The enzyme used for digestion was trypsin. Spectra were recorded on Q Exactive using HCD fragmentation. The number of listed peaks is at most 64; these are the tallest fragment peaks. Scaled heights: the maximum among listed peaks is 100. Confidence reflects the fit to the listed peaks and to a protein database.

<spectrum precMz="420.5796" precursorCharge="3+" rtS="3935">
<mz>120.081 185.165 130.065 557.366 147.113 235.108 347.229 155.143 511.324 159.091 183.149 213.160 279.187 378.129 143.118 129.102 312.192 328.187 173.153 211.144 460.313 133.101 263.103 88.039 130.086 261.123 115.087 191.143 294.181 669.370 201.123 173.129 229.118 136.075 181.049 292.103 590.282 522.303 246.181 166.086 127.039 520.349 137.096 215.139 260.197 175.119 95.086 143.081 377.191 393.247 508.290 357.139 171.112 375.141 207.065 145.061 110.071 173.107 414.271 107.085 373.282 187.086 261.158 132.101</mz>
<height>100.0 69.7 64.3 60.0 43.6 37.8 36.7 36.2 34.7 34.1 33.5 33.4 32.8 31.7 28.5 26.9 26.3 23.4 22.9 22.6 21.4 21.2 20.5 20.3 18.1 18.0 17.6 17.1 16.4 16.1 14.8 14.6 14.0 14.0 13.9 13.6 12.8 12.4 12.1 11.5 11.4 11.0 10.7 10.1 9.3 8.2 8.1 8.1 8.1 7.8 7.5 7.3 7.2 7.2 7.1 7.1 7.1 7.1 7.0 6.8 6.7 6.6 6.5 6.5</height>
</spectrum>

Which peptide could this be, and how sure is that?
{"VIDFDLPITVK": "confident"}

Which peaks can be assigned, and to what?
- 88.039: immonium D
- 120.081: immonium F
- 129.102: y1-H2O
- 130.086: y1-NH3
- 147.113: y1
- 185.165: a2
- 213.160: b2
- 246.181: y2
- 279.187: y5 2+
- 294.181: int. PIT-H2O
- 312.192: int. PIT
- 328.187: b3
- 347.229: y3
- 378.129: int. DFD
- 460.313: y4
- 557.366: y5
- 590.282: b5

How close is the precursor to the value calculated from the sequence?
The calculated m/z equals 420.5797; accordingly, the error equals -0.3 ppm.

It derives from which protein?
Elongation factor P (EF-P) family protein (At3g08740, A0A654F590, Arabidopsis thaliana), residues 171 to 181; it is shared, with other genes numbering 3.

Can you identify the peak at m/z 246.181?
The peak at m/z 246.181 is y2: the last 2 residues (VK), charge 1+.

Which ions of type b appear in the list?
b2, b3 and b5.